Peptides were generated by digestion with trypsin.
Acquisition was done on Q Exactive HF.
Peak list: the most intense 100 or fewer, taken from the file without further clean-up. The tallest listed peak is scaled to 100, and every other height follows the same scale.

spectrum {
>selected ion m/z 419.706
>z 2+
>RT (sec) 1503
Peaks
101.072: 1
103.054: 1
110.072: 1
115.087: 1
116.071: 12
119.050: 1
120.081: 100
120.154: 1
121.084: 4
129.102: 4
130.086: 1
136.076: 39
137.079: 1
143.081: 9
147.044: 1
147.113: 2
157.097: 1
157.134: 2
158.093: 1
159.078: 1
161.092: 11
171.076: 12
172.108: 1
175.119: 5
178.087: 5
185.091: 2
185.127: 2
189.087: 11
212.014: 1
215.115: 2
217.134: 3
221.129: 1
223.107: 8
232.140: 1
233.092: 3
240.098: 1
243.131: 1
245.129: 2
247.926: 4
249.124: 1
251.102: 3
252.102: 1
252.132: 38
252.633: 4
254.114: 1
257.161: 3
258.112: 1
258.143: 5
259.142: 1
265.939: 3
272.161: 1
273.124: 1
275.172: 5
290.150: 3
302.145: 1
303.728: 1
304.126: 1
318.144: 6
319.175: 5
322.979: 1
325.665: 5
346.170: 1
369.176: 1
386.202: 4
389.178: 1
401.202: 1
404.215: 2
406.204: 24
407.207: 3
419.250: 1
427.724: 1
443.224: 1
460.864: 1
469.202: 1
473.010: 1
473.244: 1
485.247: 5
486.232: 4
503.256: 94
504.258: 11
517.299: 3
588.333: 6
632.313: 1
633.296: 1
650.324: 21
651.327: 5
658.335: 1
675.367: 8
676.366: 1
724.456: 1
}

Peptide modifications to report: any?
No reportable modification.

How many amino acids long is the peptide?
Peptide length = 8 residues.

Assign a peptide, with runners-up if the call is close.
STFPSSGR, confident, 99%

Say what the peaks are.
175.119,y(1)
232.140,y(2)
319.175,y(3)
406.204,y(4)
503.256,y(5)
252.132,y(5)²⁺
650.324,y(6)
325.665,y(6)²⁺
189.087,b(2)
158.093,y(1)-NH3
215.115,y(2)-NH3
302.145,y(3)-NH3
389.178,y(4)-NH3
485.247,y(5)-H2O
486.232,y(5)-NH3
632.313,y(6)-H2O
633.296,y(6)-NH3
171.076,b(2)-H2O
318.144,b(3)-H2O
161.092,a(2)
157.097,internal PS-CO
185.091,internal PS
217.134,internal FP-CO
221.129,internal TF-CO
245.129,internal FP
249.124,internal TF
120.081,F immonium
121.084,F immonium 13C
252.633,y(5)²⁺ 13C
407.207,y(4) 13C
504.258,y(5) 13C
651.327,y(6) 13C

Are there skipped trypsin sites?
Missed sites: 0.

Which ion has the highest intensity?
Ion: F immonium. m/z: 120.081. Corresponds to the immonium ion of phenylalanine.

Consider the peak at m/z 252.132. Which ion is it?
The peak at m/z 252.132 is the ion y(5)²⁺, which here means the last 5 residues (PSSGR), charge 2+.